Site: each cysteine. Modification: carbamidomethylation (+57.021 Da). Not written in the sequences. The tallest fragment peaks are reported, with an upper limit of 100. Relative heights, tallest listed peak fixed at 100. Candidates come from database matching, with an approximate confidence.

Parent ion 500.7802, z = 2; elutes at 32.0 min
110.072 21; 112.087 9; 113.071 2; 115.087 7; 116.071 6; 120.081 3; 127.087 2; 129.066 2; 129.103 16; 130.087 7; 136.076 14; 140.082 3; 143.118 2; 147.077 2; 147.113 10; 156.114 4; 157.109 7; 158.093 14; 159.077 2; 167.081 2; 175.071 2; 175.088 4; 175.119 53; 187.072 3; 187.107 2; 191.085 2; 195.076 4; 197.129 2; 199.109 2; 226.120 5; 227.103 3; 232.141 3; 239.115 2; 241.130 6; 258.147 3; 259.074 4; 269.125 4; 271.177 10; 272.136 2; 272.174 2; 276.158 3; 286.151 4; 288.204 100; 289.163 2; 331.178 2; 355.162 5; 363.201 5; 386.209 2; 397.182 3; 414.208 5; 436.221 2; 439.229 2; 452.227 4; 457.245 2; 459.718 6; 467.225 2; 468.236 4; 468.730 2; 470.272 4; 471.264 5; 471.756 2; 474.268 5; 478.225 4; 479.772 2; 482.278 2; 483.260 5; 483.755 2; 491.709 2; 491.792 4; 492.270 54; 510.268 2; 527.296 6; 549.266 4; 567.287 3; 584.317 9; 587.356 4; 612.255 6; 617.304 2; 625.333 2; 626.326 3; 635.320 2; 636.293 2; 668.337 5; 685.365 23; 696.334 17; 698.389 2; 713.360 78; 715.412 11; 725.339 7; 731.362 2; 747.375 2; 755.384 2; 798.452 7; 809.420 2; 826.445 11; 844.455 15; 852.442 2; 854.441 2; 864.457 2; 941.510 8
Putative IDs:
1. REQIGEIR [secure]
Modified residues: none; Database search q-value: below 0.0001; Protein: Lamin Dm0 (101743323, A0A8R1WPW6); Observed mass: 999.546 Da
Fragment annotation:
175.119,y1
288.204,y2
474.268,y4
587.356,y5
715.412,y6
844.455,y7
286.151,b2
414.208,b3
527.296,b4
584.317,b5
713.360,b6
826.445,b7
157.109,y1-H2O
158.093,y1-NH3
271.177,y2-NH3
457.245,y4-NH3
698.389,y6-NH3
269.125,b2-NH3
397.182,b3-NH3
510.268,b4-NH3
567.287,b5-NH3
696.334,b6-NH3
809.420,b7-NH3
685.365,a6
798.452,a7
492.270,p-NH3^2
159.077,int GE-CO
187.072,int GE
112.087,imm(R-NH3)

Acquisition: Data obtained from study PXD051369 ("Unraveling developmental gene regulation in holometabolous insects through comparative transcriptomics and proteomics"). The sample under study is from Bombyx mori. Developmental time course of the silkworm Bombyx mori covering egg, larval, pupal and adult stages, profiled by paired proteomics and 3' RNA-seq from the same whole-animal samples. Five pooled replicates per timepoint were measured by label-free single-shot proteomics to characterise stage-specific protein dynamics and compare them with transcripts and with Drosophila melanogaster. Sample conditions: material: whole animal; time: pupa, day 3 post-pupation; stage: pupa. Protease for the digest: trypsin. Fragmentation: HCD; instrument: Orbitrap Exploris 480.